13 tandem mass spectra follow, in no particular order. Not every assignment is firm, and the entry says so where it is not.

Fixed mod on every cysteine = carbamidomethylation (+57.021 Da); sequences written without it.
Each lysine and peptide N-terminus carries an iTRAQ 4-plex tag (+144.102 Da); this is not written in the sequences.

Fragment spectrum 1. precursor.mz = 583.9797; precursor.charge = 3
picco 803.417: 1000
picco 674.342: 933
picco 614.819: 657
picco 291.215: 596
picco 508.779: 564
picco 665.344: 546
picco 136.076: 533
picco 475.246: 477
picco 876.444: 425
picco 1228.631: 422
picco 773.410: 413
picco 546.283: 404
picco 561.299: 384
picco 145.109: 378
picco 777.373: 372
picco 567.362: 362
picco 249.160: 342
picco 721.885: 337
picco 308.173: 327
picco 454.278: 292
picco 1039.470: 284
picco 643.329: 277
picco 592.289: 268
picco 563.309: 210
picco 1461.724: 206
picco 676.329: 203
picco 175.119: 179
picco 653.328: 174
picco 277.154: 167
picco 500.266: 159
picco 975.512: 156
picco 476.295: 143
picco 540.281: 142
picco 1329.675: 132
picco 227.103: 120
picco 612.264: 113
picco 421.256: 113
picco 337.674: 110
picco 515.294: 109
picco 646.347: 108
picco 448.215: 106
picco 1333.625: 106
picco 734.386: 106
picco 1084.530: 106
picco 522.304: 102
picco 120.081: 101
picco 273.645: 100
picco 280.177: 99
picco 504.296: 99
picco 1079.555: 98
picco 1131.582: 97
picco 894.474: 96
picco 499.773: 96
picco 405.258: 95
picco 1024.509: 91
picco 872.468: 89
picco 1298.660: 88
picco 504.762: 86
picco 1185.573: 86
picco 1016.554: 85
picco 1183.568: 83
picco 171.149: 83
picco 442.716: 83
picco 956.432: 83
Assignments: 291.215 is y1 +K, 454.278 is y2 +Y, 567.362 is y3 +L, 1016.554 is y7, 508.779 is y7++, 1131.582 is y8 +D, 1228.631 is y9 +P, 614.819 is y9++, 1329.675 is y10 +T, 665.344 is y10++, 721.885 is y11++ +I, 308.173 is b1 +Y, 421.256 is b2 +I, 522.304 is b3 +T, 734.386 is b5 +PD, 1183.568 is b9, 499.773 is y7-H2O++, 500.266 is y7-NH3++, 504.296 is b3-H2O, 280.177 is a1, 136.076 is immonium Y, 145.109 is whole tag
Candidates:
1. YITPDQLADLYK plus a sodium ion in place of a proton (+21.982 Da), site not determined (prob. 0.90)

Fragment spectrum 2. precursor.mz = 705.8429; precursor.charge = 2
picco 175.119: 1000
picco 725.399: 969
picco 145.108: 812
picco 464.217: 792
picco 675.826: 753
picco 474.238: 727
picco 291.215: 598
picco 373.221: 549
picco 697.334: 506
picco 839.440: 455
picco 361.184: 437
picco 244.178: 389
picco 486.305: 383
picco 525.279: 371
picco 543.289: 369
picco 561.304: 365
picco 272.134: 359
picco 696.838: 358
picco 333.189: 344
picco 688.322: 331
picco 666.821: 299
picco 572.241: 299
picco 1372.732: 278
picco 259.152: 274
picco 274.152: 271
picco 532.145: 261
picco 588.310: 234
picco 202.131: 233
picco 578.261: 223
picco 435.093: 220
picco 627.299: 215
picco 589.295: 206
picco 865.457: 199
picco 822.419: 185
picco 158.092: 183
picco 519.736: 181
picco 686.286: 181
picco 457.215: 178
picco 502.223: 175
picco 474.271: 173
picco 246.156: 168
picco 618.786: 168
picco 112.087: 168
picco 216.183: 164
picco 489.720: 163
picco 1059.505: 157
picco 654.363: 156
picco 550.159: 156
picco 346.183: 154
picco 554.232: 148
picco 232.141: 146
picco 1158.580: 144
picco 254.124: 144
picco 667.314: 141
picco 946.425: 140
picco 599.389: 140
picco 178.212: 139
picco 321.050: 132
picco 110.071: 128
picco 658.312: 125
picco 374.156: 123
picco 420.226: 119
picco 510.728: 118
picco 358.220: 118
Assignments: 175.119 is y1 +R, 346.183 is y3 +GN, 474.238 is y4 +Q, 519.736 is y9++, 244.178 is b1 +V, 373.221 is b2 +E, 486.305 is b3 +I, 599.389 is b4 +I, 158.092 is y1-NH3, 272.134 is y2-NH3, 457.215 is y4-NH3, 510.728 is y9-H2O++, 216.183 is a1, 696.838 is precursor-H2O++, 697.334 is precursor-NH3++, 112.087 is immonium R-NH3, 145.108 is whole tag
Candidates:
1. VEIIANDQGNR plus a calcium ion in place of two protons (+37.947 Da), site not determined (prob. 0.90)

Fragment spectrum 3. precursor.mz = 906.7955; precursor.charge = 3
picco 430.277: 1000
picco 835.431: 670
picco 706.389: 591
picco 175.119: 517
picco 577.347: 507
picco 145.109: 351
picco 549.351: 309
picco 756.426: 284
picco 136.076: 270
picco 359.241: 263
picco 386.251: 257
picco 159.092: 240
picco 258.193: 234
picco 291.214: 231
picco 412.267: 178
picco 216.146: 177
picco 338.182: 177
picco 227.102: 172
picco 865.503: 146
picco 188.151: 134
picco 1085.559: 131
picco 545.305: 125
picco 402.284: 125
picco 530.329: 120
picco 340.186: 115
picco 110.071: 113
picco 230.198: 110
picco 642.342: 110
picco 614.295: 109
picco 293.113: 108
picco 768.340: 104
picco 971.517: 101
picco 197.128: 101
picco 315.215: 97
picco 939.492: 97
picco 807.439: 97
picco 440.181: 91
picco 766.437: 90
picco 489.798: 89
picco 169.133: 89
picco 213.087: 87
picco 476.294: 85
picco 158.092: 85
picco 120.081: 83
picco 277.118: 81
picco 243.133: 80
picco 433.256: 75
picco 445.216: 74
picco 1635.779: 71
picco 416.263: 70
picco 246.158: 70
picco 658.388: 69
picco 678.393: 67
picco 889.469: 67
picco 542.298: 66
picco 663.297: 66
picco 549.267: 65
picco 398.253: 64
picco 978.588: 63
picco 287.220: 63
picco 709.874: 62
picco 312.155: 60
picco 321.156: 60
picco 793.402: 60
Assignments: 175.119 is y1 +R, 530.329 is y4 +ILE, 756.426 is y6 +PE, 971.517 is y8 +SQ, 1085.559 is y9 +N, 216.146 is b1 +A, 315.215 is b2 +V, 416.263 is b3 +T, 545.305 is b4 +E, 658.388 is b5 +L, 542.298 is b9++, 642.342 is b11++ +AE, 158.092 is y1-NH3, 398.253 is b3-H2O, 188.151 is a1, 287.220 is a2, 340.186 is internal PEI, 136.076 is immonium Y, 159.092 is immonium W, 145.109 is whole tag
Candidates:
1. AVTELGRPDAEYWNSQPEILER selected as M+1 (prob. 0.99)

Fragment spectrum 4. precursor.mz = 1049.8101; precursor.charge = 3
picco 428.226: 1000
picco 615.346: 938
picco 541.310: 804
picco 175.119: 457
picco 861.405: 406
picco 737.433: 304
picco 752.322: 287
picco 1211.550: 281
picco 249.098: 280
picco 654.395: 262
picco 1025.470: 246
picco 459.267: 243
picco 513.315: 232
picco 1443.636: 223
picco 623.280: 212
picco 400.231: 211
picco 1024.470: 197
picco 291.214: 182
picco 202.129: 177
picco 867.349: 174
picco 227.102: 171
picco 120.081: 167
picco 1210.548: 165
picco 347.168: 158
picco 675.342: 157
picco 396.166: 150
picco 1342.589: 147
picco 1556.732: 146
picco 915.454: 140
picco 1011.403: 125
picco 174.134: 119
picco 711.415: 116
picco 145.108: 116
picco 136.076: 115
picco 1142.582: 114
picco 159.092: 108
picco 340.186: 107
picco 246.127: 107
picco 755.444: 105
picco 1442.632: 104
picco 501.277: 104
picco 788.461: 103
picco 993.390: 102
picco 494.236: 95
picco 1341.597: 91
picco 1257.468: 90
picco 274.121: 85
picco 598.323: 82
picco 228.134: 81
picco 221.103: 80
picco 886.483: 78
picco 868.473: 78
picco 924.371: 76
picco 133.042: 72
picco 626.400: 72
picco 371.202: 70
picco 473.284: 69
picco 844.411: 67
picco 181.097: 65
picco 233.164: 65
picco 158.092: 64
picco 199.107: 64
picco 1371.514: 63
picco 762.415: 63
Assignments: 175.119 is y1 +R, 615.346 is y5, 844.411 is y7 +ND, 915.454 is y8 +A, 1142.582 is y10 +NL, 347.168 is b2 +SD, 494.236 is b3 +F, 623.280 is b4 +E, 752.322 is b5 +E, 867.349 is b6 +N(+0.98), 924.371 is b7 +G, 1011.403 is b8 +S, 1257.468 is b10 +MD, 1371.514 is b11 +N, 158.092 is y1-NH3, 598.323 is y5-NH3, 993.390 is b8-H2O, 120.081 is immonium F, 133.042 is immonium C(cam), 145.108 is whole tag
Candidates:
1. SDFEEN(+0.98)GSMDNVCLFLNLANDPTIER selected as M+2 (prob. 0.90)

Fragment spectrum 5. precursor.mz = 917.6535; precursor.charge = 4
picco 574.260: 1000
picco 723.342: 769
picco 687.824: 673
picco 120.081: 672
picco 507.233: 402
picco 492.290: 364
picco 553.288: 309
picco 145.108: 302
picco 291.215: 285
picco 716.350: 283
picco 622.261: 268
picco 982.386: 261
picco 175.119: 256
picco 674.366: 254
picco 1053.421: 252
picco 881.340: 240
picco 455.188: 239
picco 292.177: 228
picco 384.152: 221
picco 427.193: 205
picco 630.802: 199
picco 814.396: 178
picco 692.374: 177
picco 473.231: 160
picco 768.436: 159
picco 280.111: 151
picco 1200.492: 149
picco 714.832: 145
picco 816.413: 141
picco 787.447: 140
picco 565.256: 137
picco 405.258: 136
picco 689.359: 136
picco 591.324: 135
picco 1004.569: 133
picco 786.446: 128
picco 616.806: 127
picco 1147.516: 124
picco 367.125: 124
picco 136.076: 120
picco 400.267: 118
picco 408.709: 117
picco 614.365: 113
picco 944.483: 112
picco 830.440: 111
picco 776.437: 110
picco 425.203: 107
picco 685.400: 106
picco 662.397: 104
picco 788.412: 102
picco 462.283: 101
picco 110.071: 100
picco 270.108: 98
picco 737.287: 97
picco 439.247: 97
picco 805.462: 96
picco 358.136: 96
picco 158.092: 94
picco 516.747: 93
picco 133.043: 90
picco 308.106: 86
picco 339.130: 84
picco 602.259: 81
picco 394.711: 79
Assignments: 175.119 is y1 +R, 507.233 is y4 +ATC, 622.261 is y5 +D, 737.287 is y6 +D, 881.340 is y8 +GS, 982.386 is y9 +T, 1053.421 is y10 +A, 1200.492 is y11 +F, 816.413 is b6, 408.709 is b6++, 473.231 is b7++ +E, 516.747 is b8++ +S, 1147.516 is b9 +D, 574.260 is b9++, 630.802 is b10++ +I, 687.824 is b11++ +N, 723.342 is b12++ +A, 158.092 is y1-NH3, 565.256 is b9-H2O++, 714.832 is b12-NH3++, 788.412 is a6, 270.108 is internal PN(+0.98)G, 280.111 is internal CF-CO, 308.106 is internal CF, 358.136 is internal N(+0.98)GNA, 384.152 is internal PN(+0.98)GN, 455.188 is internal PN(+0.98)GNA, 602.259 is internal PN(+0.98)GNAF, 110.071 is immonium H, 120.081 is immonium F, 133.043 is immonium C(cam), 145.108 is whole tag
Candidates:
1. QTFTGHESDINAICFFPN(+0.98)GNAFATGSDDATCR selected as M+1 (prob. 0.75)
2. QTFTGHESDINAICFFPNGN(+0.98)AFATGSDDATCR selected as M+1 (prob. 0.10)
3. other (prob. 0.15)

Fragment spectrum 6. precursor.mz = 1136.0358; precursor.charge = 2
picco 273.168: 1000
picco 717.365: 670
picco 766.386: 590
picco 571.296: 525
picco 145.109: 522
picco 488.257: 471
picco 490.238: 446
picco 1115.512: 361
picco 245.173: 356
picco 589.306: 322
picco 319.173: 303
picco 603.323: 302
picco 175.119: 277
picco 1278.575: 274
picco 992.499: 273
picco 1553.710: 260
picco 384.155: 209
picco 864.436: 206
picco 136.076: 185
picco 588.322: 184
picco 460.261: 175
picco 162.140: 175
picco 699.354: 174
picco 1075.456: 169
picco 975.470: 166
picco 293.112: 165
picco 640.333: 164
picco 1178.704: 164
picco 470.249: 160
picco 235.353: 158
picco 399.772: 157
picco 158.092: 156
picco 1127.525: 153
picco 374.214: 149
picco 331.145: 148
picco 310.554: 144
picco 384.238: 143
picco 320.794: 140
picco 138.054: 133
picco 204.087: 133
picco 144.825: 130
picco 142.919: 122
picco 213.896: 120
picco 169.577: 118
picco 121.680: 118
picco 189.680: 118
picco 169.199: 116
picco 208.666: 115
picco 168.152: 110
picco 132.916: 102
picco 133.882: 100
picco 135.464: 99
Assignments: 175.119 is y1 +R, 319.173 is y3 +SG, 490.238 is y5 +GN, 603.323 is y6 +L, 766.386 is y7 +Y, 1115.512 is y10 +GYE, 1278.575 is y11 +Y, 1553.710 is y13 +FQ, 273.168 is b1 +Q, 374.214 is b2 +T, 488.257 is b3 +N, 589.306 is b4 +T, 717.365 is b5 +Q, 864.436 is b6 +F, 992.499 is b7 +Q, 158.092 is y1-NH3, 470.249 is b3-H2O, 571.296 is b4-H2O, 699.354 is b5-H2O, 975.470 is b7-NH3, 245.173 is a1, 460.261 is a3, 293.112 is internal YE, 384.155 is internal YGY, 136.076 is immonium Y, 145.109 is whole tag
Candidates:
1. QTNTQFQYGYEYLGNSGR selected as M+1 (prob. 0.99)

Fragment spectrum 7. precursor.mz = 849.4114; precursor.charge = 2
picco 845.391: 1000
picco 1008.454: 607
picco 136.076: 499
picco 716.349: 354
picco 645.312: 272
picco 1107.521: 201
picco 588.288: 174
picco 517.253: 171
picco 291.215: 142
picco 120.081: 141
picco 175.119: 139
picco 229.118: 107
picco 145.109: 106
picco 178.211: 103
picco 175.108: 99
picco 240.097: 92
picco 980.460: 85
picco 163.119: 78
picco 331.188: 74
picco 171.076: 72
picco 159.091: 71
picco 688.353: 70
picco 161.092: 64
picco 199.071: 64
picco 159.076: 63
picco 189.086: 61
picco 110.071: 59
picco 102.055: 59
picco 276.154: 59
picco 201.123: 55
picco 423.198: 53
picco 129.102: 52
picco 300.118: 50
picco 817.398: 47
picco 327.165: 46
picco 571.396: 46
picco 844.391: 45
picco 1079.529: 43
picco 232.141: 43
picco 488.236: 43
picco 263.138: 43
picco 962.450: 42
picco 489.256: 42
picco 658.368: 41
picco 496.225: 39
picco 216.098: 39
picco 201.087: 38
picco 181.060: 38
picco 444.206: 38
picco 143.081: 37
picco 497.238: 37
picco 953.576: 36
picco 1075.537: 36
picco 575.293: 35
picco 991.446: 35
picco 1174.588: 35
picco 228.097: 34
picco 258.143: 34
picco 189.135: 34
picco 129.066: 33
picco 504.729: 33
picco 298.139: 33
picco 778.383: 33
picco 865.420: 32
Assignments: 175.108 is y2 +GV, 276.154 is y3 +T, 331.188 is b1 +W, 517.253 is b3 +GE, 588.288 is b4 +A, 645.312 is b5 +G, 716.349 is b6 +A, 845.391 is b7 +E, 1008.454 is b8 +Y, 1107.521 is b9 +V, 258.143 is y3-H2O, 489.256 is a3, 688.353 is a6, 817.398 is a7, 980.460 is a8, 1079.529 is a9, 129.066 is internal AG, 159.076 is internal TG, 161.092 is internal ST-CO, 171.076 is internal ST-H2O, 189.086 is internal ST, 201.087 is internal EA, 201.123 is internal VE-CO, 229.118 is internal VE, 263.138 is internal YV, 102.055 is immonium E, 136.076 is immonium Y, 159.091 is immonium W, 145.109 is whole tag
Candidates:
1. WGEAGAEYVVESTGV (prob. 0.99)

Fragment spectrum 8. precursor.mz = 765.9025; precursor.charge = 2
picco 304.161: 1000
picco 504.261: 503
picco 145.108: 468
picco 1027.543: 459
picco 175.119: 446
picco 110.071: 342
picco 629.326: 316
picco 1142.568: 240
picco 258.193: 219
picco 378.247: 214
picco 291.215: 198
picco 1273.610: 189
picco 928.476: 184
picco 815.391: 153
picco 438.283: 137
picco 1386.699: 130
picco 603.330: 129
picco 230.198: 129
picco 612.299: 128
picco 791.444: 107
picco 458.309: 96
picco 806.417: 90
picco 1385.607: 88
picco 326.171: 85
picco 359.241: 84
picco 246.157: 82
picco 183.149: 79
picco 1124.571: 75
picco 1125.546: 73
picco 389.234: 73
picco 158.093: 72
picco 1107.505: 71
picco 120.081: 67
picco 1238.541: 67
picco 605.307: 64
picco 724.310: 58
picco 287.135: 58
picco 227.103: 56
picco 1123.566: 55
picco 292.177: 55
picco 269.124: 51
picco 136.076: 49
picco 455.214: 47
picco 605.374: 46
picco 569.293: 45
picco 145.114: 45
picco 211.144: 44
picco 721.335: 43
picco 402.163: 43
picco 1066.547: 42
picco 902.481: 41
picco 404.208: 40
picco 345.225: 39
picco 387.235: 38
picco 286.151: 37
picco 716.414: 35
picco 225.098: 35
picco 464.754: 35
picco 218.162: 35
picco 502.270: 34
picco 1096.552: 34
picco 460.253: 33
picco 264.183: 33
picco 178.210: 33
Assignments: 175.119 is y1 +R, 304.161 is y2 +E, 629.326 is y5 +PID, 815.391 is y7 +GE, 928.476 is y8 +I, 1027.543 is y9 +V, 1142.568 is y10 +N(+0.98), 1273.610 is y11 +M, 258.193 is b1 +I, 389.234 is b2 +M, 504.261 is b3 +N(+0.98), 603.330 is b4 +V, 716.414 is b5 +I, 902.481 is b7 +GE, 158.093 is y1-NH3, 286.151 is y2-H2O, 287.135 is y2-NH3, 402.163 is y3-NH3, 612.299 is y5-NH3, 1125.546 is y10-NH3, 230.198 is a1, 183.149 is internal PI-CO, 211.144 is internal PI, 227.103 is internal EP, 326.171 is internal PID, 455.214 is internal EPID, 145.108 is whole tag
Candidates:
1. IMN(+0.98)VIGEPIDER (prob. 0.99)

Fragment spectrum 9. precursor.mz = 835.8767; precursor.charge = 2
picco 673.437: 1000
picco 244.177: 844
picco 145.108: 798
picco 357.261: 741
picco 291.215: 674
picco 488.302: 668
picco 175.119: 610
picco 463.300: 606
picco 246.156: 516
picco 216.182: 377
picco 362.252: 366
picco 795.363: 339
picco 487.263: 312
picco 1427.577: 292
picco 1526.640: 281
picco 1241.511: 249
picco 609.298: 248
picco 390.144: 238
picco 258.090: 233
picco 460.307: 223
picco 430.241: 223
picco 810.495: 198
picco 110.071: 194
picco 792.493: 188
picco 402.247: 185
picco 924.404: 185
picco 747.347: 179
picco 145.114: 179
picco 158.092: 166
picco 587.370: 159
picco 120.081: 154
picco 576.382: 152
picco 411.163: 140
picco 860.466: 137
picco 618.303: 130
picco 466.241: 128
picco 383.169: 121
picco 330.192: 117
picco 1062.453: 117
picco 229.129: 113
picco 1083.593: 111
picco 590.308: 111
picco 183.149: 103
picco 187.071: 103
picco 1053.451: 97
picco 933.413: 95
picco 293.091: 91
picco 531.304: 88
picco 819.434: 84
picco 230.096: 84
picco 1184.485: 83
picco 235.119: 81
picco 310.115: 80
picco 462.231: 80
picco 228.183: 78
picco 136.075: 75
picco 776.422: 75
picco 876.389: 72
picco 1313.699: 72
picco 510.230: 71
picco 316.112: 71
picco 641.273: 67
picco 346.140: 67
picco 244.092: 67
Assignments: 175.119 is y1 +R, 246.156 is y2 +A, 462.231 is y4 +SE, 609.298 is y5 +F, 795.363 is y7 +GE, 924.404 is y8 +E, 1053.451 is y9 +E, 1184.485 is y10 +M, 1241.511 is y11 +G, 1427.577 is y13 +GE, 244.177 is b1 +V, 430.241 is b3 +GE, 487.263 is b4 +G, 618.303 is b5 +M, 747.347 is b6 +E, 876.389 is b7 +E, 933.413 is b8 +G, 1062.453 is b9 +E, 158.092 is y1-NH3, 229.129 is y2-NH3, 216.182 is a1, 402.247 is a3, 590.308 is a5, 244.092 is internal GEG, 316.112 is internal EEG, 120.081 is immonium F, 145.108 is whole tag
Candidates:
1. VGEGMEEGEFSEAR (prob. 0.99)

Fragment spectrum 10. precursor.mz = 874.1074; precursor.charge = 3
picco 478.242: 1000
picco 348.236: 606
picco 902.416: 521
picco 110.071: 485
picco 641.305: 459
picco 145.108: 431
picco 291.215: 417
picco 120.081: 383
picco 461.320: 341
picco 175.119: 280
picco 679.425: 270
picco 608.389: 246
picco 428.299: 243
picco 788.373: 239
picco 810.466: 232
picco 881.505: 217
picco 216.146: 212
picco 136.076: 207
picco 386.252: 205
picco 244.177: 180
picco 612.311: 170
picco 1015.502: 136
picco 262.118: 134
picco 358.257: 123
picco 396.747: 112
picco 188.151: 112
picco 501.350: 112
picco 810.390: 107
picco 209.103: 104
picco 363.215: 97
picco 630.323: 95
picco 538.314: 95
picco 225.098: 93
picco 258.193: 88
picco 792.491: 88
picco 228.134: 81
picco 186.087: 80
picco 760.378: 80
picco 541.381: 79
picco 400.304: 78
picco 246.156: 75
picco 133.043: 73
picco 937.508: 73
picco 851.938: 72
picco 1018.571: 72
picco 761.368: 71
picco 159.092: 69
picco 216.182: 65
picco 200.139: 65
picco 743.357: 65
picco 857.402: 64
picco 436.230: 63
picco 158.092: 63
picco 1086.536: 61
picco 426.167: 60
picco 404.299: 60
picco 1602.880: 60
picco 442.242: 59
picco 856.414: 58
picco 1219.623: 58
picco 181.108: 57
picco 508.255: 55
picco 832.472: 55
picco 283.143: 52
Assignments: 291.215 is y1 +K, 348.236 is y2 +G, 461.320 is y3 +L, 608.389 is y4 +F, 679.425 is y5 +A, 810.466 is y6 +M, 881.505 is y7 +A, 1018.571 is y8 +H, 216.146 is b1 +A, 363.215 is b2 +F, 478.242 is b3 +D, 641.305 is b4 +Y, 788.373 is b5 +F, 902.416 is b6 +N, 1015.502 is b7 +L, 1086.536 is b8 +A, 630.323 is y11-NH3++, 188.151 is a1, 760.378 is a5, 158.092 is internal AN-CO, 181.108 is internal HA-CO, 186.087 is internal AN, 200.139 is internal NL-CO, 209.103 is internal HA, 225.098 is internal SH, 228.134 is internal NL, 262.118 is internal FN, 426.167 is internal FDY, 110.071 is immonium H, 120.081 is immonium F, 136.076 is immonium Y, 145.108 is whole tag
Candidates:
1. AFDYFNLAANAGNSHAMAFLGK selected as M+2 (prob. 0.95)

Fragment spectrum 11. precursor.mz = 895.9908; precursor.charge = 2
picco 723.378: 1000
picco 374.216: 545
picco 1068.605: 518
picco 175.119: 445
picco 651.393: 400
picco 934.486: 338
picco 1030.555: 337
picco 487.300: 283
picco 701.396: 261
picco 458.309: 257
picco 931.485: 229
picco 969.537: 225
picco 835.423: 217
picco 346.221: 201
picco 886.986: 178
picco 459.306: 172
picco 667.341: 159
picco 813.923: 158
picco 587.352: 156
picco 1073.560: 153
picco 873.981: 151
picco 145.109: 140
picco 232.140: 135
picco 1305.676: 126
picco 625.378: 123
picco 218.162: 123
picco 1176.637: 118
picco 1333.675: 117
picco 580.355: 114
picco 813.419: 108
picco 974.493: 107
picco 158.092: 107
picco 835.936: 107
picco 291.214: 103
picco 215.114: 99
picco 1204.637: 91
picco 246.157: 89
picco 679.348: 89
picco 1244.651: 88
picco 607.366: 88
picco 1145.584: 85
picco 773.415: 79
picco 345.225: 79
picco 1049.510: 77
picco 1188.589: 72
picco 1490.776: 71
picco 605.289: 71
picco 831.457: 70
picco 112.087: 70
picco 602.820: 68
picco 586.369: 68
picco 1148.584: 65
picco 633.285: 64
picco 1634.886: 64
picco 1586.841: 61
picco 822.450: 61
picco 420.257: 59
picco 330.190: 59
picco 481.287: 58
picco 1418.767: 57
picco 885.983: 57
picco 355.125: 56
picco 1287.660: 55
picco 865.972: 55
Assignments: 175.119 is y1 +R, 232.140 is y2 +G, 345.225 is y3 +L, 458.309 is y4 +L, 587.352 is y5 +E, 773.415 is y7 +GE, 969.537 is y9 +PV, 1068.605 is y10 +V, 246.157 is b1 +T, 374.216 is b3 +GA, 487.300 is b4 +I, 586.369 is b5 +V, 723.378 is b6 +D(+21.98), 822.450 is b7 +V, 1204.637 is b11, 1333.675 is b12 +E, 158.092 is y1-NH3, 215.114 is y2-NH3, 1188.589 is y11-NH3, 1287.660 is y12-NH3, 218.162 is a1, 346.221 is a3, 459.306 is a4, 1176.637 is a11, 1305.676 is a12, 886.986 is precursor-H2O++, 112.087 is immonium R-NH3, 145.109 is whole tag
Candidates:
1. TGAIVDVPVGEELLGR, carrying a sodium ion in place of a proton (+21.982 Da) at an undetermined site (prob. 0.90)

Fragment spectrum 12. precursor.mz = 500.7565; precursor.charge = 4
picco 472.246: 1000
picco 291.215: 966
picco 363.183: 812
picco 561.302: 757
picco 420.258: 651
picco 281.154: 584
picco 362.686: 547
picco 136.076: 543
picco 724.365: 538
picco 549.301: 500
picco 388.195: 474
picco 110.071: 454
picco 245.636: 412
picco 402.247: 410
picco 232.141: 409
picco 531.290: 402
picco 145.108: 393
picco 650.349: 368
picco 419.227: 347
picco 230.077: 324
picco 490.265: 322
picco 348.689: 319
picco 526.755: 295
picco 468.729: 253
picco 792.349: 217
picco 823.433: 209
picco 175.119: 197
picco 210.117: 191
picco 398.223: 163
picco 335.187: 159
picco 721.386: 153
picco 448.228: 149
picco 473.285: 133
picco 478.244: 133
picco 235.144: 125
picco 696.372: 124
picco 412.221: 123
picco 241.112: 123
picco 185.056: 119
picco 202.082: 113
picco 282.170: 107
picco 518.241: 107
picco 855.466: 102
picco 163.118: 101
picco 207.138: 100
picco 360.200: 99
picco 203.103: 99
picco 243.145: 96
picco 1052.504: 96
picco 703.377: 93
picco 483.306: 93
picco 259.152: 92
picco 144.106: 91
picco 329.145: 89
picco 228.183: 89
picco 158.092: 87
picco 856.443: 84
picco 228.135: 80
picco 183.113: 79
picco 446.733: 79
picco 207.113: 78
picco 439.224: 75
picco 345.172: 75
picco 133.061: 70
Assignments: 291.215 is y1 +K, 420.258 is y2 +E, 549.301 is y3 +E, 650.349 is y4 +T, 721.386 is y5 +A, 282.170 is b1 +H, 419.227 is b2 +H, 210.117 is b2++, 490.265 is b3 +A, 245.636 is b3++, 561.302 is b4 +A, 281.154 is b4++, 724.365 is b5 +Y, 362.686 is b5++, 823.433 is b6 +V, 412.221 is b6++, 1052.504 is b8 +NN(+0.98), 526.755 is b8++, 402.247 is y2-H2O, 531.290 is y3-H2O, 703.377 is y5-H2O, 518.241 is b8-NH3++, 696.372 is a5, 202.082 is internal NN(+0.98)-CO, 228.135 is internal LN, 230.077 is internal NN(+0.98), 329.145 is internal VNN(+0.98), 110.071 is immonium H, 136.076 is immonium Y, 145.108 is whole tag
Candidates:
1. HHAAYVNN(+0.98)LNATEEK (prob. 0.60)
2. HHAAYVN(+0.98)NLNATEEK (prob. 0.35)
The peaks do not settle the modification site.

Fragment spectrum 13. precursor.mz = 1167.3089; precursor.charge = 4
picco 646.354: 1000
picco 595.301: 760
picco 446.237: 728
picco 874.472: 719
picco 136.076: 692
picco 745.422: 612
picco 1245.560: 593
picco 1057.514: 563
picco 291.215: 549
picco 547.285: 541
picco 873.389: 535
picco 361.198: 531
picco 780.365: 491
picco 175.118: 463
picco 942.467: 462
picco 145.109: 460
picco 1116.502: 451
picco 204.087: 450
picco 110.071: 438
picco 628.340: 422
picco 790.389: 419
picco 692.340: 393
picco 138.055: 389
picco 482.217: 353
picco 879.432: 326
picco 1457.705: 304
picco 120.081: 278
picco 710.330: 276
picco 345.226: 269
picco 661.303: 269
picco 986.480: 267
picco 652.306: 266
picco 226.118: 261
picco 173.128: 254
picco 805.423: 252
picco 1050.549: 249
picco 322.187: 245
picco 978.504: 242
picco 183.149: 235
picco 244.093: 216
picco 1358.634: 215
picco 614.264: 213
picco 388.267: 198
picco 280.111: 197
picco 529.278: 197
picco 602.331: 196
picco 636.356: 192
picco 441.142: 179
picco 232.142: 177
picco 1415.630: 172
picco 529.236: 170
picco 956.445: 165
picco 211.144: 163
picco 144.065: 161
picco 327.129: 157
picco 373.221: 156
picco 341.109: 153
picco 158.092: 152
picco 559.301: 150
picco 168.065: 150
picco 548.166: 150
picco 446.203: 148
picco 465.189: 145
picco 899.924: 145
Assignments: 175.118 is y1 +R, 322.187 is y2 +F, 482.217 is y3 +C, 595.301 is y4 +I, 710.330 is y5 +D, 873.389 is y6 +Y, 986.480 is y7 +L, 1057.514 is y8 +A, 1415.630 is y11 +DNE, 446.237 is b3 +VSD, 547.285 is b4 +T, 646.354 is b5 +V, 745.422 is b6 +V, 874.472 is b7 +E, 158.092 is y1-NH3, 465.189 is y3-NH3, 529.278 is b4-H2O, 628.340 is b5-H2O, 244.093 is internal EN, 446.203 is internal PYNA, 110.071 is immonium H, 120.081 is immonium F, 136.076 is immonium Y, 145.109 is whole tag
Candidates:
1. VSDTVVEPYNATLSVHQLVENTDETYSIDNEALYDICFR selected as M+2 (prob. 0.75)
2. VSDTVVEPYN(+0.98)ATLSVHQLVENTDETYSIDNEALYDICFR selected as M+1 (prob. 0.05)
3. VSDTVVEPYNATLSVHQLVEN(+0.98)TDETYSIDNEALYDICFR selected as M+1 (prob. 0.05)
4. other (prob. 0.15)
A deamidated peptide is hard to tell from a heavier isotope of the unmodified one.

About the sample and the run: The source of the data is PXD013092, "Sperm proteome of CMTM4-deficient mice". Sample: Mus musculus. Sample conditions: material: sperm; itraq mix: Cmtm4 knockout and wild type. Protease: trypsin. Spectra were acquired on Q Exactive.